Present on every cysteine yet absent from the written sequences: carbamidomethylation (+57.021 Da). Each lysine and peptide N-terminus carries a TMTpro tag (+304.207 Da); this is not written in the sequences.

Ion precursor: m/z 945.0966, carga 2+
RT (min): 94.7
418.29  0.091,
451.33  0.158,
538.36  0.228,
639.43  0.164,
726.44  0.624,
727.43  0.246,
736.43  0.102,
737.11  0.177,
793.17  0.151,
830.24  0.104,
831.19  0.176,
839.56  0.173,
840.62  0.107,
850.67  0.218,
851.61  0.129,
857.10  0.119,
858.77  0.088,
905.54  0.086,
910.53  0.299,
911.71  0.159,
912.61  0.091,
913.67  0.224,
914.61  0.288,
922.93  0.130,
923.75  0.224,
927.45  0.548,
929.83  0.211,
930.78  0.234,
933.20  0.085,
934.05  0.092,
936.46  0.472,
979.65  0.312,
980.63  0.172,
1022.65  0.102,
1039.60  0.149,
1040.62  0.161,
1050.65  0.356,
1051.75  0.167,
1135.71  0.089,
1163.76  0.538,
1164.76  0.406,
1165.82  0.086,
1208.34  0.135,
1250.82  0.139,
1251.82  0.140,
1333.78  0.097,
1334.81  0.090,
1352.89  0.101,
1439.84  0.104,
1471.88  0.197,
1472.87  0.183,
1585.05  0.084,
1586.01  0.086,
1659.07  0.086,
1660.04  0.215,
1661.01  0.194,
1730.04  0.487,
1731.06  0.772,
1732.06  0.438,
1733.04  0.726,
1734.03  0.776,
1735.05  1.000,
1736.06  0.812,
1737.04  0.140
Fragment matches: 451.33 is y1 +K; 538.36 is y2 +S; 639.43 is y3 +T; 726.44 is y4 +S; 839.56 is y5 +I; 910.53 is y6 +A; 1039.60 is y7 +E; 1471.88 is y8 +K; 736.43 is y8^2+; 418.29 is b1 +L; 850.67 is b2 +K; 979.65 is b3 +E; 1050.65 is b4 +A; 1163.76 is b5 +I; 1250.82 is b6 +S; 1333.78 is b7-H2O; 1022.65 is a4 or y7-NH3; 936.46 is parent-H2O^2+; 727.43 is y4 M+1; 840.62 is y5 M+1; 851.61 is b2 M+1; 911.71 is y6 M+1; 980.63 is b3 M+1; 1051.75 is b4 M+1; 1164.76 is b5 M+1; 1472.87 is y8 M+1
Shortlist: {"LKEAISTSK": 0.99}
Mods: only the fixed ones
Bonds covered: 8 of 8
Protein's organism: Homo sapiens
Order not fixed by the main ion series: none

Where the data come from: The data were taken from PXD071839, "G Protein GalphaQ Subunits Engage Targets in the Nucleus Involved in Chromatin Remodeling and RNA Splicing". The sample is from Homo sapiens. Experimental condition: strain: HEK293A; material: cells; extract: streptavidin pulldown of biotinylated proteins; multiplexed conditions: Galphaq(Q209L)-TurboID, Galphaq(wild type)-TurboID, TurboID-CaaX control. Digested with trypsin. Acquisition details: instrument Orbitrap Fusion, fragmentation CID. Fragment masses are of low resolution, good to about 0.5 m/z.